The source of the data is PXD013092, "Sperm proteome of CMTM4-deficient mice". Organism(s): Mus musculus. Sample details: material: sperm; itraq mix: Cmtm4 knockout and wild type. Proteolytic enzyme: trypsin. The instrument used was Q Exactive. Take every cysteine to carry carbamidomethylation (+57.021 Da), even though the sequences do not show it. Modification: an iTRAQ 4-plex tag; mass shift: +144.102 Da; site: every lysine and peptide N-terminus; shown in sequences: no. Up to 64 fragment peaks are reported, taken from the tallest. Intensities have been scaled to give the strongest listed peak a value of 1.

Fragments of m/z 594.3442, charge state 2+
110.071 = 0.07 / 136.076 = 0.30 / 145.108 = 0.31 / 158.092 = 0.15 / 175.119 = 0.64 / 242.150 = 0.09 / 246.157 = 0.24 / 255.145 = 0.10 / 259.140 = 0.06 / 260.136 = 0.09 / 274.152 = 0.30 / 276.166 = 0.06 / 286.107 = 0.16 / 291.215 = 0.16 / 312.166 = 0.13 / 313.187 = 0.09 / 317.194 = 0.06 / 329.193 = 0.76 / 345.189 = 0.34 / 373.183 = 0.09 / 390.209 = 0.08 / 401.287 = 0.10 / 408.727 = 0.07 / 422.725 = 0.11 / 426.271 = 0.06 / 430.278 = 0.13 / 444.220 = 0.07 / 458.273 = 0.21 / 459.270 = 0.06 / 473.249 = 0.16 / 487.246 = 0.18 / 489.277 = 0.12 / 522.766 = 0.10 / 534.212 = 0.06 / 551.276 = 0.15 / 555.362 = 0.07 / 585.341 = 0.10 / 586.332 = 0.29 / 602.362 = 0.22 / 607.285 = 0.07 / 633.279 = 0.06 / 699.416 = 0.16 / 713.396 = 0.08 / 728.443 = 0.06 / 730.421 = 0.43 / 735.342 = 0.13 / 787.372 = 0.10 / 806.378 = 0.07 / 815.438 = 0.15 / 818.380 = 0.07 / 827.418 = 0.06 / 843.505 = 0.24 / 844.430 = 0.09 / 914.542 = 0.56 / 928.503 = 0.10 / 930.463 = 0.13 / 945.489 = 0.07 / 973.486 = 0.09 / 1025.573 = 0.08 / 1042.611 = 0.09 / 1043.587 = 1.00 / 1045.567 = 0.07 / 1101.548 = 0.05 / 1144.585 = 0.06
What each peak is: 175.119 [y1 +R] | 276.166 [y2 +T] | 390.209 [y3 +N] | 489.277 [y4 +V] | 602.362 [y5 +L] | 730.421 [y6 +Q] | 843.505 [y7 +I] | 914.542 [y8 +A] | 274.152 [b1 +E] | 345.189 [b2 +A] | 458.273 [b3 +I] | 586.332 [b4 +Q] | 699.416 [b5 +L] | 158.092 [y1-NH3] | 259.140 [y2-NH3] | 373.183 [y3-NH3] | 713.396 [y6-NH3] | 246.157 [a1] | 317.194 [a2] | 430.278 [a3] | 585.341 [p-H2O++] | 242.150 [int. IQ] | 313.187 [int. AIQ] | 426.271 [int. AIQL] | 145.108 [tag ion]
Top hit: EAIQLVNTR
Assignment confidence: high
Competing matches: none
PTMs: only the fixed ones
Molecular formula: C48[13C]3H90N15[15N]O16
Calculated mass: 1186.6792 Da
Precursor error: -4.5 ppm
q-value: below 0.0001
Source protein: Delta-1-pyrroline-5-carboxylate synthase (Aldh18a1, Q9Z110)
Position in protein: 531-539
Taxon: Mus musculus
Neutral mass: 1186.674 Da
Residues whose order the peaks leave open: none